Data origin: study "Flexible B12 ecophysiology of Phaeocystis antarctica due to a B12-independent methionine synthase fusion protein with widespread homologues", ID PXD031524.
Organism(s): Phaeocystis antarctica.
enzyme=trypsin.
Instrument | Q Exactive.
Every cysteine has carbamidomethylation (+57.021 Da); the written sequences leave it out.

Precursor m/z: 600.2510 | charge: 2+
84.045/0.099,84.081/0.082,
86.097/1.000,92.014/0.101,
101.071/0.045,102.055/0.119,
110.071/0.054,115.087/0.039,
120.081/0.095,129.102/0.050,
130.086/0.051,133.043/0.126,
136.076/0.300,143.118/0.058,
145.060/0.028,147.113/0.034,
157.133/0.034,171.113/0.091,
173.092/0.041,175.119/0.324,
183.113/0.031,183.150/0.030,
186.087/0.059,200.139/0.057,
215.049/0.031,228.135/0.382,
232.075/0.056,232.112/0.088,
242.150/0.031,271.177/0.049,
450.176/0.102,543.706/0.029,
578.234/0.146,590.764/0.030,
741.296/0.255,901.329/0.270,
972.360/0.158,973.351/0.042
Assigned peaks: y1 +R = 175.119, y3 +CD = 450.176, y4 +Q = 578.234, y5 +Y = 741.296, y6 +C = 901.329, y7 +A = 972.360, b3 +GGL = 228.135, a3 = 200.139, int(GL-CO) = 143.118, int(GL) = 171.113, int(AC) = 232.075, int(GLA) = 242.150, imm(Q-NH3) = 84.045, imm(L/I) = 86.097, imm(Q) = 101.071, imm(C(cam)) = 133.043, imm(Y) = 136.076
Shortlist:
#1 GGLACYQCDR	confident
Mods: only the fixed ones | Monoisotopic mass: 1198.4859 Da | Share of listed intensity explained: 76% | Backbone bonds with an ion: 6 of 9 | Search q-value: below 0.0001 | Protein: cGMP-dependent protein kinase (PANT1444_LOCUS20187, A0A7S0NF65) | Organism: Phaeocystis antarctica | Residues whose order the peaks leave open: G1-L3, C8-D9